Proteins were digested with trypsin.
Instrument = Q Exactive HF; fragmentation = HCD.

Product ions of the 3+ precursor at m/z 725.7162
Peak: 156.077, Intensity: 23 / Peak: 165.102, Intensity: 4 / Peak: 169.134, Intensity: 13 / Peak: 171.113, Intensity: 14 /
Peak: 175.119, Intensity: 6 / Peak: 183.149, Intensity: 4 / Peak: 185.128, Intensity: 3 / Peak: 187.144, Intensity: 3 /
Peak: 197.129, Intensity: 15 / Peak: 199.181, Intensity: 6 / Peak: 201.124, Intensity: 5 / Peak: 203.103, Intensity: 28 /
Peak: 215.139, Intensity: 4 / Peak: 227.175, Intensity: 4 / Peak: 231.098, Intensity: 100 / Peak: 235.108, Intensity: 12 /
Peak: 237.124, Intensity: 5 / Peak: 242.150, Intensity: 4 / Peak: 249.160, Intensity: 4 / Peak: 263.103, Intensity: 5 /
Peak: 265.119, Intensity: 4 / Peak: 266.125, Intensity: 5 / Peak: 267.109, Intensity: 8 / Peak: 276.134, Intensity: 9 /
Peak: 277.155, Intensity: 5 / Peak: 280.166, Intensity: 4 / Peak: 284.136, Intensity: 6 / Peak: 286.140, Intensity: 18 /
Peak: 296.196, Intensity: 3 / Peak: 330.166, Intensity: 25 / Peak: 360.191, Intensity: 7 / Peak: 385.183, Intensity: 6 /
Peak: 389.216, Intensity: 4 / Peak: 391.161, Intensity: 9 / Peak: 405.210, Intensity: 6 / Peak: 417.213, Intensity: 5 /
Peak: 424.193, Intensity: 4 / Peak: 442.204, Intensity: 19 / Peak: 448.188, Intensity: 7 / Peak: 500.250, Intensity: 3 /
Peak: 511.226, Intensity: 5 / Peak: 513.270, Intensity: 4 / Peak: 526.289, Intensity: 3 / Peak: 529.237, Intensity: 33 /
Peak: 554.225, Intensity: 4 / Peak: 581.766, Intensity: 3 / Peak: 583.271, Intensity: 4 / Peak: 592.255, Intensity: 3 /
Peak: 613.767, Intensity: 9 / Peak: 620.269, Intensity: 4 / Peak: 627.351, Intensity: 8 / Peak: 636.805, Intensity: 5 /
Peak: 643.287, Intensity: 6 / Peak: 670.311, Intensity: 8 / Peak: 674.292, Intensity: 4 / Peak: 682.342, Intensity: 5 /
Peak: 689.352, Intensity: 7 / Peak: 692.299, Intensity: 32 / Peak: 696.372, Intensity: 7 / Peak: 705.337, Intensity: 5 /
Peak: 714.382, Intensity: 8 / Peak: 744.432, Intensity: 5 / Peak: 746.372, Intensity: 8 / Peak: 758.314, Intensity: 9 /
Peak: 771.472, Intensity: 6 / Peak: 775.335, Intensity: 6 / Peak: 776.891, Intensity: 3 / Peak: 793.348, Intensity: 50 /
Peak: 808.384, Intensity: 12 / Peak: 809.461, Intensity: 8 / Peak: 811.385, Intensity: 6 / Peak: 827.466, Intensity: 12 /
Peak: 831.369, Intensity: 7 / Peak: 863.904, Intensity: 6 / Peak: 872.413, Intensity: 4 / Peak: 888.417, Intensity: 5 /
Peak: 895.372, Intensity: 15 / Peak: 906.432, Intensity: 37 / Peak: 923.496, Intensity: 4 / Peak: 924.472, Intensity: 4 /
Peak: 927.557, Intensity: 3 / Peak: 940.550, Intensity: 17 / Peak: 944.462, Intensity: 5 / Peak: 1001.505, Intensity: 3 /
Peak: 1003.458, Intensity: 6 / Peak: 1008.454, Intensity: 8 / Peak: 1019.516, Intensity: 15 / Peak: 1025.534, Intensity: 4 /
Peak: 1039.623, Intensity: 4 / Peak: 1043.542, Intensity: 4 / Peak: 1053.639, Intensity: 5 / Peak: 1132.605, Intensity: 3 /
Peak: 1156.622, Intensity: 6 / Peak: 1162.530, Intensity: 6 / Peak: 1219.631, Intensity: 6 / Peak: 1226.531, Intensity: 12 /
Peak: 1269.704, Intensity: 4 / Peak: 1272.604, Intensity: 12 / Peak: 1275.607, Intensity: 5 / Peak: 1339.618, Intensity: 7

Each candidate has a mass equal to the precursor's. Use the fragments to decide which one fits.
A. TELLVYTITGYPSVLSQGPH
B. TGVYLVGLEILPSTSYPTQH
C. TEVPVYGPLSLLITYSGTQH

Answer: C
How many b and y ions match? 2 for A, 3 for B and 21 for C.

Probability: 0.99
Peak annotations: 156.08 is y1 | 169.13 is VP-CO internal | 187.14 is IT-CO internal | 197.13 is VP internal | 199.18 is LL-CO internal | 201.12 is LS internal | 203.10 is a2 | 215.14 is IT internal | 227.18 is LL internal | 231.10 is b2 | 265.12 is y5++ | 266.13 is y2-H2O | 267.11 is y2-NH3 | 284.14 is y2 | 296.20 is VPV internal | 330.17 is b3 | 360.19 is PVY internal | 385.18 is y3 | 417.21 is PVYG internal | 424.19 is y4-H2O | 442.20 is y4 | 511.23 is y5-H2O | 526.29 is b5 | 529.24 is y5 | 627.35 is PVYGPL internal | 674.29 is y6-H2O | 689.35 is b6 | 692.30 is y6 | 746.37 is b7 | 775.34 is y7-H2O | 793.35 is y7 | 888.42 is y8-H2O | 906.43 is y8 | 923.50 is y17++ | 1001.51 is y9-H2O | 1019.52 is y9 | 1025.53 is b10-H2O | 1043.54 is b10 | 1132.61 is y10 | 1156.62 is b11 | 1219.63 is y11 | 1269.70 is b12
Probably co-isolated: GIDFQYLLSMIHDSFM[+15.9949]SR/3 at m/z 726.01, with 171.11 is b2 | 175.12 is y1 | 286.14 is b3 | 643.29 is y5 | 758.31 is y6 | 895.37 is y7 | 1008.45 is y8 | 1226.53 is y10 | 1339.62 is y11